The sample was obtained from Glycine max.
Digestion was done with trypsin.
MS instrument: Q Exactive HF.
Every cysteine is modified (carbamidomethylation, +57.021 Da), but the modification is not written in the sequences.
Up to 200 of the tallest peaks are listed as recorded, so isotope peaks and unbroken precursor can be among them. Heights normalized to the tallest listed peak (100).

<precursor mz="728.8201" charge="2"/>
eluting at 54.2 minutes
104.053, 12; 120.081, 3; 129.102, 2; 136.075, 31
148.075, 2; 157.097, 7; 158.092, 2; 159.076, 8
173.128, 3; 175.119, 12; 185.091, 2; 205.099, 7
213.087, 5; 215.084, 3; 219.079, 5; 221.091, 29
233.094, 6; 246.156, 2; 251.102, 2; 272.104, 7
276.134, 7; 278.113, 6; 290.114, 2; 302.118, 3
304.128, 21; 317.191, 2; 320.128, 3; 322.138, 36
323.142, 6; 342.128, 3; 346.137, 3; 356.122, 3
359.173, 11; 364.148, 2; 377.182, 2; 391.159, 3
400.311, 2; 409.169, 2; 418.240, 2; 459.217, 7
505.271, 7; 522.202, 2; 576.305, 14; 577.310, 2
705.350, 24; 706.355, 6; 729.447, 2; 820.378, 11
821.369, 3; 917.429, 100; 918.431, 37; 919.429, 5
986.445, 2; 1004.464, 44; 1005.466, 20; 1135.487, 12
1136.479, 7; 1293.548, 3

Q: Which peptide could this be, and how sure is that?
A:
1) YGTMSPDEASTAAR	0.99

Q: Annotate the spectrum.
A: [(175.119, "y(1)"), (246.156, "y(2)"), (317.191, "y(3)"), (418.240, "y(4)"), (505.271, "y(5)"), (576.305, "y(6)"), (705.350, "y(7)"), (820.378, "y(8)"), (917.429, "y(9)"), (459.217, "y(9)++"), (1004.464, "y(10)"), (1135.487, "y(11)"), (221.091, "b(2)"), (322.138, "b(3)"), (158.092, "y(1)-NH3"), (986.445, "y(10)-H2O"), (304.128, "b(3)-H2O"), (522.202, "b(5)-H2O"), (157.097, "SP-CO internal"), (159.076, "GT internal"), (185.091, "SP internal"), (205.099, "TM-CO internal"), (213.087, "PD internal"), (215.084, "TM-H2O internal"), (219.079, "MS internal"), (233.094, "TM internal"), (272.104, "GTM-H2O internal"), (290.114, "GTM internal"), (302.118, "TMS-H2O internal"), (320.128, "TMS internal"), (342.128, "PDE internal"), (104.053, "Imm-M"), (136.075, "Imm-Y"), (323.142, "b(3) M+1"), (577.310, "y(6) M+1"), (706.355, "y(7) M+1"), (918.431, "y(9) M+1"), (919.429, "y(9) M+2"), (1005.466, "y(10) M+1")]

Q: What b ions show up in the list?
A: b2 and b3.

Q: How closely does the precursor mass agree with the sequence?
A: The deviation from the calculated m/z of 728.8223 is -3.0 ppm.

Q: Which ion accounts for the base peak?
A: At m/z 917.429 the ion is y(9), which denotes the last 9 residues (PDEASTAAR), charge 1+.